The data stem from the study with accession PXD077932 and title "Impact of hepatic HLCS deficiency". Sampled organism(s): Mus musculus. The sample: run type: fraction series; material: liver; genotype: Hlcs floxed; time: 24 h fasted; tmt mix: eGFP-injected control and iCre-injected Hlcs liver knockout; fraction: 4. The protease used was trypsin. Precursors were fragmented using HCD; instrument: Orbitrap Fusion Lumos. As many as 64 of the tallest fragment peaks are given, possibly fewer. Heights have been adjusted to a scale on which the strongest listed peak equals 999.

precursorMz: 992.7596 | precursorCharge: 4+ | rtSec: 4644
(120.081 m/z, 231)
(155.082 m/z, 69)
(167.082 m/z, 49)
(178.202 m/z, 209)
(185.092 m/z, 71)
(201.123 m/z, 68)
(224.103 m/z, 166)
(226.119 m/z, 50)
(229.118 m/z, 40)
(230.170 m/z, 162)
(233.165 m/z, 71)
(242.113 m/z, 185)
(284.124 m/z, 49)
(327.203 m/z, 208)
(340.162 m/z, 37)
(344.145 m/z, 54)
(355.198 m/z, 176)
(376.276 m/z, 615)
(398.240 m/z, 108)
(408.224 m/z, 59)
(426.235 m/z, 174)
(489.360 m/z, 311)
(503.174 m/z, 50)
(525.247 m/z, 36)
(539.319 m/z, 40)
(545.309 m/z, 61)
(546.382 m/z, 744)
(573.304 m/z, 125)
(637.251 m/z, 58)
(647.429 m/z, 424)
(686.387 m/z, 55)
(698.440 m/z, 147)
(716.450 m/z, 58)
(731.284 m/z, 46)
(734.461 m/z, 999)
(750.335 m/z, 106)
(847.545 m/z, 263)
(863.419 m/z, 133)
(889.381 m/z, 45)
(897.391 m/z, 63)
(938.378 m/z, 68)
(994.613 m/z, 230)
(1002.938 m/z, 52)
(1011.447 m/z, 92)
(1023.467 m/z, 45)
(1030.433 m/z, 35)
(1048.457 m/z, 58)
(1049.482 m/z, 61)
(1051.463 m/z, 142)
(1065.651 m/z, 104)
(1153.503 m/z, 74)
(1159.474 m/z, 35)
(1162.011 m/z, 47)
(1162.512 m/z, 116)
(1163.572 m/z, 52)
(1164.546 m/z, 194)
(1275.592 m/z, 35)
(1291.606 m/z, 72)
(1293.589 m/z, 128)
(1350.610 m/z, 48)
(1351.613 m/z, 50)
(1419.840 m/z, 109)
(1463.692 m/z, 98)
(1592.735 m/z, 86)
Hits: {"ATEPQNC(cam)HLIEGLENGSEDIDILPSGLAFISTGLK(tmt)": "very strong, 99%"}
PTMs: carbamidomethylation on C7 and a TMT 6/10/11-plex tag on K35
Molecular formula: C170[13C]4H280N43[15N]O59S
Calculated monoisotopic mass: 3967.0088 Da
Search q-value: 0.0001
Source protein: Serum paraoxonase/lactonase 3 (Pon3, Q62087)
Protein's organism: Mus musculus
Order taken from the database: A1-H8, N15-D21, P24-L27
Assigned peaks:
| m/z | ion |
|---|---|
| 734.461 | y5+ |
| 546.382 | y3+ |
| 376.276 | y1+ |
| 647.429 | y4+ |
| 489.360 | y2+ |
| 847.545 | y6+ |
| 120.081 | imm(F) |
| 994.613 | y7+ |
| 1164.546 | b10+ |
| 242.113 | internal PSG |
| 355.198 | internal LPSG |
| 426.235 | internal PSGLA |
| 224.103 | internal PSG-H2O |
| 230.170 | intact tag |
| 1051.463 | b9+ |
| 1293.589 | b11+ |
| 573.304 | internal PSGLAF |
| 1162.512 | b21++ M+1 |
| 1419.840 | y12+ |
| 750.335 | internal PQNC(cam)HL |
| 1065.651 | y8+ |
| 1463.692 | b13+ |
| 1592.735 | b14+ |
| 1153.503 | b21-NH3++ |
| 185.092 | internal PS |
| 155.082 | b2-H2O+ |
| 201.123 | internal IS |
| 938.378 | b8+ |
| 716.450 | y5-H2O+ |
| 637.251 | internal PQNC(cam)H |
| 344.145 | internal DID |
| 226.119 | internal PQ |
| 1351.613 | b12+ M+1 |
| 284.124 | b3-H2O+ |
| 167.082 | internal PS-H2O |
| 1350.610 | b12+ |
| 1162.011 | b21++ |
| 1023.467 | a9+ |
| 229.118 | internal DI |
| 340.162 | internal PQN |